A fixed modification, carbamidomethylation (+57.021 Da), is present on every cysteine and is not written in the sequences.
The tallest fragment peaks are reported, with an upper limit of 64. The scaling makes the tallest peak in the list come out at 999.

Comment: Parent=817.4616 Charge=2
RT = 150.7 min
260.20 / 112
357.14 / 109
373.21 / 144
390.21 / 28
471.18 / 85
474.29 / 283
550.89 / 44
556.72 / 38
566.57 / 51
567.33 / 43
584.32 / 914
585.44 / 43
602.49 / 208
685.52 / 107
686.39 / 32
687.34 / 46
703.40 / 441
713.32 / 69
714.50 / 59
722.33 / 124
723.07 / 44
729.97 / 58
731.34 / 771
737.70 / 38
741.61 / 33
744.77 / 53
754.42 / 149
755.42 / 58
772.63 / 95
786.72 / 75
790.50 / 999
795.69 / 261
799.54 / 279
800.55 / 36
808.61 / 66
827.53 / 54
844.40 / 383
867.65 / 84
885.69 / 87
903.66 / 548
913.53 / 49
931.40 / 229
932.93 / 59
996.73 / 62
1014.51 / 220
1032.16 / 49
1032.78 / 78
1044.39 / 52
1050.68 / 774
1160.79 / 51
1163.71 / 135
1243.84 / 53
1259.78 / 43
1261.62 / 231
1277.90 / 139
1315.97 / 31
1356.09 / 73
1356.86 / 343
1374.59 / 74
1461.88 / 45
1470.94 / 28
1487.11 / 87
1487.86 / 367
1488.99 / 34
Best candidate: (+43.01)-EALNLFLSTQTIIK
Certainty: highly likely, 90%
Mods: carbamylation on the N-terminus | Elemental formula: C74H124N18O23 | Bonds covered: 12 of 13 | Protein match: Catabolic NAD-specific glutamate dehydrogenase RocG (rocG, P39633) | Location: 13-26 | Protein's organism: Bacillus subtilis | Observed mass: 1632.909 Da | Stretches of unproven order: A2-L3
Matched peaks: 260.20 -> y2 +IK, 373.21 -> y3 +I, 474.29 -> y4 +T, 602.49 -> y5 +Q, 703.40 -> y6 +T, 790.50 -> y7 +S, 903.66 -> y8 +L, 1050.68 -> y9 +F, 1163.71 -> y10 +L, 1277.90 -> y11 +N, 1461.88 -> y13 +AL, 357.14 -> b3 +(+43.01)-EAL, 471.18 -> b4 +N, 584.32 -> b5 +L, 731.34 -> b6 +F, 844.40 -> b7 +L, 931.40 -> b8 +S, 1261.62 -> b11 +TQT, 1374.59 -> b12 +I, 1487.86 -> b13 +I, 685.52 -> y6-H2O, 1259.78 -> y11-H2O, 713.32 -> b6-H2O, 827.53 -> b7-NH3, 913.53 -> b8-H2O, 1014.51 -> b9-H2O, 808.61 -> parent-H2O++, 1488.99 -> b13 iso1

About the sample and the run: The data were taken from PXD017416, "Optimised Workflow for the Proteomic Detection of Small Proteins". The material is from Bacillus subtilis subsp. subtilis str. 168. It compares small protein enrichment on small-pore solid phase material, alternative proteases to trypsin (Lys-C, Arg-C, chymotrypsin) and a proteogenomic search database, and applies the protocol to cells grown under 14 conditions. Recorded for this sample: strain: 168 trp+; material: cells; extract: Lys-C digest; method: LTQ Orbitrap Elite, CID. Protease for the digest: trypsin. Fragmentation type: CID. Expect fragment mass errors of up to 0.5 m/z.